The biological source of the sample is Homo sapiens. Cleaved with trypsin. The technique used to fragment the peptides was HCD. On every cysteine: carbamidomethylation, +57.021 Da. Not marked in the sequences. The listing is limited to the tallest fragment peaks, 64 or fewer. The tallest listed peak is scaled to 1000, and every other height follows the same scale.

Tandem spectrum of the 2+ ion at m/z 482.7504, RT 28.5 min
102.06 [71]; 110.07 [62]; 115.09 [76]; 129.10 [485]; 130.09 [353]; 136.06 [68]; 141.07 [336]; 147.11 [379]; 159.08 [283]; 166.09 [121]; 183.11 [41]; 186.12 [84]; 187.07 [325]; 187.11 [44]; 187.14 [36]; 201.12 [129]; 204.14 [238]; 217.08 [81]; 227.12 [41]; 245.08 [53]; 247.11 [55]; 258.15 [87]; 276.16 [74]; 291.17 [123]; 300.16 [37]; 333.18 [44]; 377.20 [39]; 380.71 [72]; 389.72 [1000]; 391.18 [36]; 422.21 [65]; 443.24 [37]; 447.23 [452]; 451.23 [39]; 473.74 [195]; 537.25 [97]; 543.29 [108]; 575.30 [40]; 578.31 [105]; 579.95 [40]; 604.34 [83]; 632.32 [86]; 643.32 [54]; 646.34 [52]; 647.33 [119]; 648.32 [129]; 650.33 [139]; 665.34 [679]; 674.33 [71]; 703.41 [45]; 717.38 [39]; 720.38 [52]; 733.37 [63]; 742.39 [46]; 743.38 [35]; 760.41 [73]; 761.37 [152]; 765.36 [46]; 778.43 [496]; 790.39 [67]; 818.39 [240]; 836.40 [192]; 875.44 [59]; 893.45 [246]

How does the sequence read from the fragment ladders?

The precursor is at m/z 482.7504, its charge is 2+, and its neutral mass is 963.486 Da.

The y ions, taken from the C-terminus, build up from water plus a proton (19.018):
y1 147.11: +128.09 = K
y2 204.14: +57.03 = G
y3 291.17: +87.03 = S
y4 422.21: +131.04 = M
y5 578.31: +156.10 = R
y6 665.34: +87.03 = S
y7 778.43: +113.09 = L/I
y8 893.45: +115.02 = D
The last y ion falls 71.04 short of MH+, which corresponds to A

The b series goes from the N-terminus, and its starting value is a proton (1.007):
b? 187.07: +186.06 = maybe W, or A + D, or E + G; order not shown
b? 300.16: +113.09 = L/I
b? 543.29: +243.13 = maybe D + K, or R + S; order not shown
b? 674.33: +131.04 = M
b? 761.37: +87.04 = S
b? 818.39: +57.02 = G
From the final b ion to the full peptide (MH+, water subtracted): 128.09 = K

Peptide match ADLSRMSGK; calc. mass 963.481 Da. Note that the steps do not separate L from I.

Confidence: confident
Assignments: y1 at 147.11, y2 at 204.14, y3 at 291.17, y4 at 422.21, y5 at 578.31, y6 at 665.34, y6^2 at 333.18, y7 at 778.43, y7^2 at 389.72, y8 at 893.45, y8^2 at 447.23, b2 at 187.07, b3 at 300.16, b5 at 543.29, b6 at 674.33, b7 at 761.37, b8 at 818.39, y1-H2O at 129.10, y1-NH3 at 130.09, y2-H2O at 186.12, y2-NH3 at 187.11, y6-H2O at 647.33, y6-NH3 at 648.32, y7-H2O at 760.41, y7-H2O^2 at 380.71, y8-H2O at 875.44, a2 at 159.08, a6 at 646.34, a7 at 733.37, a8 at 790.39, precursor-H2O^2 at 473.74, internal LS-H2O at 183.11, internal LS at 201.12